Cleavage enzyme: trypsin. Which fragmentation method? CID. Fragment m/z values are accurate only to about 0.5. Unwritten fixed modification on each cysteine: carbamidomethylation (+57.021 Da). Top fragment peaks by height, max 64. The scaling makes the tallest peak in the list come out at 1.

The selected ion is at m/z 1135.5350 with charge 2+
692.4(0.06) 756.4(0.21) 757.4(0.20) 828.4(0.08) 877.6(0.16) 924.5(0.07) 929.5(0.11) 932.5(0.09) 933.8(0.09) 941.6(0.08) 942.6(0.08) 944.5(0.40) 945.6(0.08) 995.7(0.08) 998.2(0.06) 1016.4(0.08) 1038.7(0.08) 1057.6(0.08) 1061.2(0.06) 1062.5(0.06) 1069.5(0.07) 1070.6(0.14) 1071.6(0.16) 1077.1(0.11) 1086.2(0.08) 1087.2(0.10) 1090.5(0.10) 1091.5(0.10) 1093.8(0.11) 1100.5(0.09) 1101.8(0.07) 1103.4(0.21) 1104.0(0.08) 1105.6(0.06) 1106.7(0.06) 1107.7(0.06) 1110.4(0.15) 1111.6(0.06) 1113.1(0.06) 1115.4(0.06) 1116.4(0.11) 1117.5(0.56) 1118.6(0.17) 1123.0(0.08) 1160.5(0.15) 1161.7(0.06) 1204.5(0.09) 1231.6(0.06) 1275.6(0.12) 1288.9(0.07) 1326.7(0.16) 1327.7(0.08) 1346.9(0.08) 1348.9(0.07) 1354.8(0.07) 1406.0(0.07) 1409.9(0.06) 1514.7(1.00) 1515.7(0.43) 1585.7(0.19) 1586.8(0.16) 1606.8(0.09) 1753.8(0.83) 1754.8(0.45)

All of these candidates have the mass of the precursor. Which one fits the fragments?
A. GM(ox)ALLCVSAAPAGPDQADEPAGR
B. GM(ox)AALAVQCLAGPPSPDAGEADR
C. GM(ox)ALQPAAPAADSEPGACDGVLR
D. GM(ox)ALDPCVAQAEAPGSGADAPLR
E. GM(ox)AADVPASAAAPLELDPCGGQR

GM(ox)ALQPAAPAADSEPGACDGVLR, option C. How many b and y ions does each candidate match? 4 for A, 4 for B, 18 for C, 3 for D and 3 for E.

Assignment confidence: very high
Peak annotations:
944.5 y9
1160.5 y11
1275.6 y12
1514.7 y15
1585.7 y16
1753.8 y18
877.6 y18^2+
941.6 y19^2+
756.4 b8
924.5 b10
995.7 b11
1110.4 b12
1326.7 b14
932.5 y19-18^2+
945.6 y9 isotope
1161.7 y11 isotope
1327.7 b14 isotope
1515.7 y15 isotope
1586.8 y16 isotope
1754.8 y18 isotope